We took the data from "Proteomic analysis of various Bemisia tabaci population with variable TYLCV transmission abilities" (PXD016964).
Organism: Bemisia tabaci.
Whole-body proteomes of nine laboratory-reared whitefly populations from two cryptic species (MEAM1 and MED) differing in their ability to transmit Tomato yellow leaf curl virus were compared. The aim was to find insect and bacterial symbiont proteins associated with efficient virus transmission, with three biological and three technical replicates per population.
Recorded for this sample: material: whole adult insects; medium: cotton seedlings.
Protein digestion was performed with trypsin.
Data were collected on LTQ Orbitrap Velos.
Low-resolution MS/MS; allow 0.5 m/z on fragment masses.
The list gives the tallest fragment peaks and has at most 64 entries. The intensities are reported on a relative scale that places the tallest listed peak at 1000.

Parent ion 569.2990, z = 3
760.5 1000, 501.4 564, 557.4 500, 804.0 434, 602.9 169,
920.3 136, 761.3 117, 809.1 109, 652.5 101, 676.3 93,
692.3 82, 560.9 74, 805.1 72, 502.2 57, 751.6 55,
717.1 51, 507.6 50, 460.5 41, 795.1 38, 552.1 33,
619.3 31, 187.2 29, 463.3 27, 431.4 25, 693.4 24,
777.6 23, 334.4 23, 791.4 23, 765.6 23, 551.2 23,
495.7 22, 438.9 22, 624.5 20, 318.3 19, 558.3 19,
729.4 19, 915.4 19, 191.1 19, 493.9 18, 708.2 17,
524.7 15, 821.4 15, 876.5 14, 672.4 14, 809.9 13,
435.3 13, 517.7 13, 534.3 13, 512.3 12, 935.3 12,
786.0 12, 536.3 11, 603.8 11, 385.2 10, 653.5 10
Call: VSSEVAVDKVSEVTEK
Certainty: confident
Mods: none; Elemental formula: C72H124N18O29; Theoretical neutral mass: 1704.8782 Da; Matched intensity: 58%; Bond coverage: 9 of 15; Protein: Putative glutamic acid-rich protein (A0A7S5HG48); Species: Bemisia tabaci; Precursor neutral mass: 1704.875 Da
Explained peaks: 692.3 is y6+ | 791.4 is y7+ | 460.5 is y8++ | 602.9 is y11++ | 652.5 is y12++ | 717.1 is y13++ | 760.5 is y14++ | 804.0 is y15++ | 187.2 is b2+ | 551.2 is b11++ | 501.4 is y14-H2O+++ | 693.4 is y6+ isotope